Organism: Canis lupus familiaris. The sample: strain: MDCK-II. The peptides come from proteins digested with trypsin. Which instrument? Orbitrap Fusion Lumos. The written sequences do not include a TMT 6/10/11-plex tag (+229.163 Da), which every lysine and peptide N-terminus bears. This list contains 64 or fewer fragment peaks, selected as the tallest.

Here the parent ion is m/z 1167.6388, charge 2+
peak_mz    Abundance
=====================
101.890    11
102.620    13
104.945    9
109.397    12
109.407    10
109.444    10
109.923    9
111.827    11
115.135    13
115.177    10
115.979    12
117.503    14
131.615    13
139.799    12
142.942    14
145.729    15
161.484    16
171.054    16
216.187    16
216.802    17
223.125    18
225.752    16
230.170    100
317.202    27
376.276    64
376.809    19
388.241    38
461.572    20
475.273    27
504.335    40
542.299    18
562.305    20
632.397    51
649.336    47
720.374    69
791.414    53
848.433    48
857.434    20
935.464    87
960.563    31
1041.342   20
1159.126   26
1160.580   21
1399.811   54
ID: SASSSAAGSPAGLTSLQQQK (confidence 99%)
Modified residues: only the fixed ones
Chemical formula: C92[13C]8H170N26[15N]2O35
Error: +1.6 ppm
Matched intensity: 68%
Protein's organism: Canis lupus
Order taken from the database: P10-G12, L13-T14, S15-Q17
Fragment annotation: 230.170 [tag ion]; 317.202 [b1]; 376.276 [y1]; 388.241 [b2]; 475.273 [b3]; 504.335 [y2]; 562.305 [b4]; 632.397 [y3]; 649.336 [b5]; 720.374 [b6]; 791.414 [b7]; 848.433 [b8]; 935.464 [b9]; 960.563 [y6]; 1159.126 [parent-NH3 2+]; 1160.580 [b12]; 1399.811 [y11]